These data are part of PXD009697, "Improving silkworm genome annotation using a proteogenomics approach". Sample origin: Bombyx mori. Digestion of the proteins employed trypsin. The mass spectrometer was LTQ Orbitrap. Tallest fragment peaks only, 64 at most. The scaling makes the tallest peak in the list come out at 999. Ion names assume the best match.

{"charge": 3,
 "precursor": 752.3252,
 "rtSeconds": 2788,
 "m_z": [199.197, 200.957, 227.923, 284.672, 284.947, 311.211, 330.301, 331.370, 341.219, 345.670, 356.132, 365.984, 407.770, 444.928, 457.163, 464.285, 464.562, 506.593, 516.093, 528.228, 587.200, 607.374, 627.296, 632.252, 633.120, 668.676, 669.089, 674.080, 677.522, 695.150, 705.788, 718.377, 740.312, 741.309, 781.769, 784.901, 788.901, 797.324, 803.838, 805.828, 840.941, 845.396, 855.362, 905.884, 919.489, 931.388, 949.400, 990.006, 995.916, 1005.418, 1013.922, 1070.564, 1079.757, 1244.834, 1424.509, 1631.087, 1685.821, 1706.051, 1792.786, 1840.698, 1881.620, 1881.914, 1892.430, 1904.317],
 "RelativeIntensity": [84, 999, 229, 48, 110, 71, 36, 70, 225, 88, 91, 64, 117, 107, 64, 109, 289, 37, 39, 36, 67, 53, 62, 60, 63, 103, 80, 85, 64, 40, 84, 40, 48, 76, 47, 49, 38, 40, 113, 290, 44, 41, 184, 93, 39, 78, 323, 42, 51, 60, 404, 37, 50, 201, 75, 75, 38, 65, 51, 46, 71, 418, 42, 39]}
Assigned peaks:
ion	m/z
y10++	632.252
y11++	705.788
y12++	741.309
y13++	805.828
y14++	855.362
y15++	905.884
y16++	949.400
y17++	1013.922
y17-NH3++	1005.418
b5-H2O	528.228
b6-H2O	627.296
What it could be:
#1 DLESTVEAFC[+58.0055]GDENDHFLR [strong]
Precursor neutral mass: 2253.954 Da